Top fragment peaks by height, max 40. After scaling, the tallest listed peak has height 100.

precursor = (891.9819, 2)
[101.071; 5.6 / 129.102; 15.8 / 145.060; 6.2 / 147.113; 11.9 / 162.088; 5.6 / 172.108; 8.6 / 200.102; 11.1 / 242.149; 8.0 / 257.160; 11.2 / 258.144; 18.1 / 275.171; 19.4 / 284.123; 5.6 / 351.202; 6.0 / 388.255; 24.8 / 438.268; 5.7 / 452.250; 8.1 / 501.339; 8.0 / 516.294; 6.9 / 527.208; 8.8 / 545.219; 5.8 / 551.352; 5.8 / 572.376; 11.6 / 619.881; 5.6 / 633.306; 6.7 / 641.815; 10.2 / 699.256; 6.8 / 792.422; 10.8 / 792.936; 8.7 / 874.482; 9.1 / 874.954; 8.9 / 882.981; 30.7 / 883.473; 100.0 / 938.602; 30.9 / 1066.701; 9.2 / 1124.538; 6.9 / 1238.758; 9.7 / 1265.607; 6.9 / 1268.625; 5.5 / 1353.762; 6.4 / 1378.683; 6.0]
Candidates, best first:
  QATEDGDKPGLVAILQK, firm, 99%
Modified residues: none | Calculated mass: 1781.9523 Da | Error: -1.7 ppm | Bond coverage: 10 of 16 | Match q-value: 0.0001 | Precursor neutral mass: 1781.949 Da
Identified fragments:
- 883.473: prec-17^2
- 938.602: y9
- 882.981: prec-18^2
- 388.255: y3
- 275.171: y2
- 258.144: y2-17
- 129.102: y1-18
- 147.113: y1
- 572.376: y5
- 257.160: y2-18
- 200.102: b2
- 641.815: b13^2
- 1066.701: y10
- 527.208: b5-18
- 172.108: a2
- 242.149: internal LQ
- 501.339: y4
- 1265.607: b13-17
- 699.256: b7-18
- 633.306: b13-17^2
- 1353.762: y13
- 1378.683: b14-17
- 551.352: internal PGLVAI
- 545.219: b5
- 438.268: internal PGLVA
- 284.123: b3-17
- 101.071: a1
- 619.881: y12^2

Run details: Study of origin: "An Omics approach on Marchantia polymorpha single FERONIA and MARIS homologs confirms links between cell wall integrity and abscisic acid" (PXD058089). Sample origin: Marchantia polymorpha. Conditions of this sample: run type: fraction series; material: thallus with rhizoids; pooled conditions: Tak-1, Tak-2, Mpfer-1, Mpmri-1; extract: strong cation exchange fractionation; fraction: SCX fraction 7. Proteolysis was carried out with trypsin. Fragmentation was carried out by HCD, with Q Exactive Plus as the instrument.